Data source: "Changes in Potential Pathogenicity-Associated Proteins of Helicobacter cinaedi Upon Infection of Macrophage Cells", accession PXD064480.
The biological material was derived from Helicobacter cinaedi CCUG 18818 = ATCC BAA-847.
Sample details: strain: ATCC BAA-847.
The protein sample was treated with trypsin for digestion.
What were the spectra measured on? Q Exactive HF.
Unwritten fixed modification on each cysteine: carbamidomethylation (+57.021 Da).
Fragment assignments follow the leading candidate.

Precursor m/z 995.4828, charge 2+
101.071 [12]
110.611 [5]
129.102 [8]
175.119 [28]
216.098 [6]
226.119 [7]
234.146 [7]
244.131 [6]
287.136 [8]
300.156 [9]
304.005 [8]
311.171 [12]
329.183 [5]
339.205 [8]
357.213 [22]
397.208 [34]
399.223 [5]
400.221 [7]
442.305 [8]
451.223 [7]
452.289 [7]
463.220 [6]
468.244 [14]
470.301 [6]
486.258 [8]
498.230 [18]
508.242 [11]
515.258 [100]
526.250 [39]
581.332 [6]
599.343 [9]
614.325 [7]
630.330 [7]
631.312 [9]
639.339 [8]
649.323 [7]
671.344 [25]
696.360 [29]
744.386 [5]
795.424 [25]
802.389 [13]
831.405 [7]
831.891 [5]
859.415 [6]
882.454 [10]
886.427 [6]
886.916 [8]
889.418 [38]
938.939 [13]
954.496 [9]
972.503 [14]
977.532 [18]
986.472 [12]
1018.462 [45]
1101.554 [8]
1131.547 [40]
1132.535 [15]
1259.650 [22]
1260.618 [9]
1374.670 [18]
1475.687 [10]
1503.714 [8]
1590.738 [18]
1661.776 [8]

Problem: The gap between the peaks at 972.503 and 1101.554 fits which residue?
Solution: Here the gap is 129.051, a match for glutamate (E) with its residue mass of 129.043.

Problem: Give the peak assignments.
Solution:
175.119  y1 +R
515.258  y4 +PQD
614.325  y5 +V
671.344  y6 +G
802.389  y7 +M
889.418  y8 +S
1018.462  y9 +E
1131.547  y10 +L
1259.650  y11 +K
630.330  y11^2
1374.670  y12 +D
1503.714  y13 +E
1590.738  y14 +S
1661.776  y15 +A
831.405  y15^2
938.939  y17^2 +SQ
329.183  b3 +ISQ
400.221  b4 +A
859.415  b8
972.503  b9 +L
1101.554  b10 +E
1475.687  b14
498.230  y4-17
886.427  y16-18^2
886.916  y16-17^2
311.171  b3-18
954.496  b9-18
986.472  prec-18^2
216.098  int. SQ
226.119  int. PQ
244.131  int. DK
287.136  int. SQA
357.213  int. DKL
486.258  int. EDKL
101.071  Imm-Q

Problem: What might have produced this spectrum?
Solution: {"ISQASEDKLESMGVPQDR": "very strong, 99%"}